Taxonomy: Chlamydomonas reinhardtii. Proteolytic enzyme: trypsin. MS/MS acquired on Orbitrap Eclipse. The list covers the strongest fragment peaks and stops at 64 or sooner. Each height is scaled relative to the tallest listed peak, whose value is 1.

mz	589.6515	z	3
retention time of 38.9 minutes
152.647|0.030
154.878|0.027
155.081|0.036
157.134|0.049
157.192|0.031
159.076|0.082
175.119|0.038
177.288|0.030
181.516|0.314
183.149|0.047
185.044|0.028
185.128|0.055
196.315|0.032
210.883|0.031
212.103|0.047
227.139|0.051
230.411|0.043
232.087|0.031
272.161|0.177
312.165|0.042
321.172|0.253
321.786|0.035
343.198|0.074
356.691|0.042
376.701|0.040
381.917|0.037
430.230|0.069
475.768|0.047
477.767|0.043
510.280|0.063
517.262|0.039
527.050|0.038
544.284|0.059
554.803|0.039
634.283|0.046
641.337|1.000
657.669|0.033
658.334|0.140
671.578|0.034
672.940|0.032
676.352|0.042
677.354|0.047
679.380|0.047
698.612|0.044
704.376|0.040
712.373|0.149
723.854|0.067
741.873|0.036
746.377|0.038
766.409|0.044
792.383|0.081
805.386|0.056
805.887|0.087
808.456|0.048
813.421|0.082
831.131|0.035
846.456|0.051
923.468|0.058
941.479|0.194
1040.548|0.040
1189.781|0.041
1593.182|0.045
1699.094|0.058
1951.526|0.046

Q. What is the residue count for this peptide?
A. The peptide is 20 residues long.

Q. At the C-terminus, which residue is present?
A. Residue: arginine (R).

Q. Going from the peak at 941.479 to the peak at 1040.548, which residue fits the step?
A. The peaks are 99.069 apart, matching valine (V) with residue mass 99.068.

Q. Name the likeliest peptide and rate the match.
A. SALASSPLVGATAPGSGPAR, 0.99

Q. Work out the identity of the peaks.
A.
int PG 155.081
int AL-28 157.134
b2 159.076
y1 175.119
int AL 185.128
b3 272.161
y7-18(2+) 312.165
y7(2+) 321.172
b4 343.198
y8(2+) 356.691
b5 430.230
b6 517.262
y6 544.284
y7 641.337
y8 712.373
b9-18 808.456
y9 813.421
y11-18 923.468
y11 941.479
y12 1040.548